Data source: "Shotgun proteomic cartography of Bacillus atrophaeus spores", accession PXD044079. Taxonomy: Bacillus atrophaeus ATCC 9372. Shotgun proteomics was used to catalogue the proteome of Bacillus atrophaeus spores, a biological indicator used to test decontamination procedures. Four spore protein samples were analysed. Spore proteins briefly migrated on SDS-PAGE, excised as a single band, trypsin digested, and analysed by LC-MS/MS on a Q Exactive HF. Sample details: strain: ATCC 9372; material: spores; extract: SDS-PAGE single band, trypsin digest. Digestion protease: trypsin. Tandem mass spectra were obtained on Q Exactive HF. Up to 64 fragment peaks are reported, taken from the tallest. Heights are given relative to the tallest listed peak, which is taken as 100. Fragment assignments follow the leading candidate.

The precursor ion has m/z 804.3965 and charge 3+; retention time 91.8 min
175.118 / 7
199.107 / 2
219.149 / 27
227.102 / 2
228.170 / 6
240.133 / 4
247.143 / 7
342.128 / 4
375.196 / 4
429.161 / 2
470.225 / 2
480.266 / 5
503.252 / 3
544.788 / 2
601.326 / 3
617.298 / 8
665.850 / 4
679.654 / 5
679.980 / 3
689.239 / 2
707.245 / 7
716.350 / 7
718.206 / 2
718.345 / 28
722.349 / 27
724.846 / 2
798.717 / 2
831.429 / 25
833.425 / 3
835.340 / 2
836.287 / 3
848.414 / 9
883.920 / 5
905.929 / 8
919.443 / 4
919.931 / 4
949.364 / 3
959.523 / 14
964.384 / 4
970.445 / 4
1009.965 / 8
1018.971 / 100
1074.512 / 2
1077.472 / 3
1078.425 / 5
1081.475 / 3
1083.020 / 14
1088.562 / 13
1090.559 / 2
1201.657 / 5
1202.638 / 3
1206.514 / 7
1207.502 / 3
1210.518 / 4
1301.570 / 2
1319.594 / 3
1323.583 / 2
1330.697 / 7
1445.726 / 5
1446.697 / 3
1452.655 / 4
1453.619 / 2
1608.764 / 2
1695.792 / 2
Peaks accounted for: y_1 +R (175.118), y_3 +AE (375.196), y_4 +Q (503.252), y_5 +N (617.298), y_6 +T (718.345), y_7 +L (831.429), y_8 +K (959.523), y_8^2 (480.266), y_9 +E (1088.562), y_9^2 (544.788), y_10 +L (1201.657), y_11 +E (1330.697), y_11^2 (665.850), y_12 +D (1445.726), y_13 +Y (1608.764), y_14 +S (1695.792), y_14^2 (848.414), y_15^2 +D (905.929), y_16^2 +E (970.445), y_17^2 +P (1018.971), y_17^3 (679.654), y_18^2 +K (1083.020), y_18^3 (722.349), b_2 +FV (247.143), b_5 +KPE (601.326), b_6 +D (716.350), b_9 +SYD (1081.475), b_10 +E (1210.518), b_12 +LE (1452.655), y_17-H2O^2 (1009.965), y_18-NH3^2 (1074.512), a_2 (219.149), precursor-NH3^3 (798.717), int. PE-CO (199.107), int. PE (227.102), int. VK (228.170), int. PED (342.128), int. PEDS (429.161), int. KPED (470.225), int. PEDSYD (707.245)
Candidates:
  FVKPEDSYDELEKLTNQAER | very high, 99%
Modified residues: none
Chemical formula: C105H163N27O38
Monoisotopic mass: 2410.1652 Da
Error: +1.0 ppm
Intensity explained: 84%
Cleavages seen: 17 of 19
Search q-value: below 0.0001
Neutral mass: 2410.168 Da
Residues whose order the peaks leave open: F1-V2, A18-E19